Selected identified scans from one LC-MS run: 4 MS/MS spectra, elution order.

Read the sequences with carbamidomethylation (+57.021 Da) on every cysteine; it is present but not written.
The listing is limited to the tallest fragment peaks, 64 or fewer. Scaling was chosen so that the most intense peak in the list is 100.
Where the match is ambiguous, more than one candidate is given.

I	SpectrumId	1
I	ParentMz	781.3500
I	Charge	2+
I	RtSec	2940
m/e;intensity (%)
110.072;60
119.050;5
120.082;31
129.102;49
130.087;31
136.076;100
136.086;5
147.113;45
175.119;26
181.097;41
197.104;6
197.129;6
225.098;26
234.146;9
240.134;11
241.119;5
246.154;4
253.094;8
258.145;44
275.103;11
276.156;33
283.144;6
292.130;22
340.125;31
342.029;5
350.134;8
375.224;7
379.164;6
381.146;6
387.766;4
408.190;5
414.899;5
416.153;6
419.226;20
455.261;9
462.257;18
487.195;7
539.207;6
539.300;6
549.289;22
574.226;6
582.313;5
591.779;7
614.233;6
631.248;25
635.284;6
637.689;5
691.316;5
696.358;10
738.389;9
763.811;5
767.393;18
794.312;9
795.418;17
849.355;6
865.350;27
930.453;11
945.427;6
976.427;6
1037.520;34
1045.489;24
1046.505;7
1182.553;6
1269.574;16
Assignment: YQSHDYAFSSVEK at M+1 (prob. 90%)
Calculated mass: 1559.6892 Da
Backbone bonds with an ion: 11 of 12
Protein's organism: Homo sapiens
Labelled peaks: 110.072 (imm(H)), 120.082 (imm(F)), 129.102 (y1-H2O), 130.087 (y1-NH3), 136.076 (imm(Y)), 147.113 (y1), 197.104 (internal SH-CO), 225.098 (internal SH), 253.094 (internal HD), 258.145 (y2-H2O), 275.103 (b2-NH3), 276.156 (y2), 292.130 (b2), 340.125 (internal SHD), 350.134 (internal DYA), 375.224 (y3), 379.164 (b3), 462.257 (y4), 487.195 (internal HDYA), 549.289 (y5), 591.779 (y10++), 631.248 (b5), 696.358 (y6), 767.393 (y7), 794.312 (b6), 865.350 (b7), 930.453 (y8), 1045.489 (y9), 1182.553 (y10), 1269.574 (y11)

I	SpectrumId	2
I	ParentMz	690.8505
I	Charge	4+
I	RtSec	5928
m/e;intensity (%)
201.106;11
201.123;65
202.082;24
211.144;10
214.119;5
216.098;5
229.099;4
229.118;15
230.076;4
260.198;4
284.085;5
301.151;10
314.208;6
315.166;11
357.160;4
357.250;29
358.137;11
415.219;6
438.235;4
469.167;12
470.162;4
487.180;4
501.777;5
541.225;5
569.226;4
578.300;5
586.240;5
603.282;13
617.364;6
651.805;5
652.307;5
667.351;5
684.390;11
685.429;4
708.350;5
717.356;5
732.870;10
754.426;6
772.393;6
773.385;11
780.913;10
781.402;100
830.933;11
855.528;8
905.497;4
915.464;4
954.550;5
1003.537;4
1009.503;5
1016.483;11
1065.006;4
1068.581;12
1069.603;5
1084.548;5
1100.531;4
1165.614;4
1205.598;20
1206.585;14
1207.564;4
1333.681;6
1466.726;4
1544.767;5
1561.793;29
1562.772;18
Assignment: SLLSNVEGDNAVPMQHNNRPTQ[Deamidated]PLK (prob. 85%); SLLSNVEGDNAVPMQHNN[Deamidated]RPTQPLK (prob. 10%)
Too few site-determining ions to place the modification firmly.
Calculated mass: 2759.3661 Da
Backbone bonds with an ion: 12 of 24
Protein's organism: Homo sapiens
Labelled peaks (best match): 201.106 (internal PM-CO), 201.123 (b2), 202.082 (internal SN), 211.144 (internal PL), 214.119 (internal NV), 229.099 (internal PM), 229.118 (internal VE), 230.076 (internal DN), 260.198 (y2), 301.151 (internal SNV), 314.208 (b3), 315.166 (internal LSN), 357.160 (internal PMQ), 357.250 (y3), 358.137 (internal GDNA), 667.351 (y11++), 684.390 (y6), 732.870 (y12++), 772.393 (y13-H2O++), 781.402 (y13++), 830.933 (y14++), 954.550 (y8), 1009.503 (y18++), 1065.006 (y19-H2O++), 1068.581 (y9), 1100.531 (b11), 1333.681 (y11), 1544.767 (y13-NH3), 1561.793 (y13)

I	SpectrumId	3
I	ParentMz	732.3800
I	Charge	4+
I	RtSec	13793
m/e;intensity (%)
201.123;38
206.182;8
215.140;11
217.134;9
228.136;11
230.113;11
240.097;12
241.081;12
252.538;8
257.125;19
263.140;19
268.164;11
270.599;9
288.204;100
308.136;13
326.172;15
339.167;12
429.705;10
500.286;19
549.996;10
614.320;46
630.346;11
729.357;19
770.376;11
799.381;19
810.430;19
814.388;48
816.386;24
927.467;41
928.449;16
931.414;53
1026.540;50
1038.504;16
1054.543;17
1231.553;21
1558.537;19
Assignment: KPTETQELVQQVLSLATQDSDNPDLR at M+1 (prob. 90%)
Calculated mass: 2924.4727 Da
Backbone bonds with an ion: 10 of 25
Protein's organism: Homo sapiens
Labelled peaks: 201.123 (internal LS), 228.136 (internal VQ), 230.113 (internal TQ), 257.125 (internal QQ), 288.204 (y2), 326.172 (internal PDL), 500.286 (y4), 614.320 (y5), 729.357 (y6), 814.388 (b7), 816.386 (y7), 927.467 (b8), 931.414 (y8), 1026.540 (b9), 1231.553 (y11)

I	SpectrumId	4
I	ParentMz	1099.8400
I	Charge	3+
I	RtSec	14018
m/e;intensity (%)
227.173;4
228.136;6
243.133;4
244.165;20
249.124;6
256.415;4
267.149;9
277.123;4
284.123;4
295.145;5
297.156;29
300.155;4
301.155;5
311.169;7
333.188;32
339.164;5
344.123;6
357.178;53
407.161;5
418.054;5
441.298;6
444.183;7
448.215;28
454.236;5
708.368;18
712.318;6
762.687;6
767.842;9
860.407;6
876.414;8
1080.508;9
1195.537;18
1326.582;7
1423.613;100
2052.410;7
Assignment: FTEQVEAAVEALSSDPAQPMDENEFIDASR at M+1 (prob. 90%)
Calculated mass: 3295.4827 Da
Backbone bonds with an ion: 9 of 29
Protein's organism: Homo sapiens
Labelled peaks: 228.136 (internal QV), 249.124 (b2), 284.123 (internal DPA), 297.156 (internal PAQ), 300.155 (internal VEA), 333.188 (y3), 357.178 (internal EQV), 448.215 (y4), 708.368 (y6), 712.318 (y12++), 767.842 (y13-NH3++), 876.414 (b8), 1080.508 (y9), 1195.537 (y10), 1326.582 (y11), 1423.613 (y12)

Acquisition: organism=Homo sapiens. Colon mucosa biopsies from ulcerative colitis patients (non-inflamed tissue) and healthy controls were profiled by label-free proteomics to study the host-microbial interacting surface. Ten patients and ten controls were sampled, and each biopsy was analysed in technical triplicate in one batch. Biopsies homogenized in sodium deoxycholate buffer, FASP trypsin digestion, ethyl acetate phase inversion cleanup; nanoLC C18 50 cm column, 225 min gradient, Q Exactive Plus positive mode DDA top12, technical triplicates. Recorded for this sample: material: colon mucosa biopsy (sigmoid); clinical group: ulcerative colitis (non-inflamed tissue); method: nanoLC C18, Q Exactive Plus, positive DDA, label-free. enzyme=trypsin. Which fragmentation method? HCD.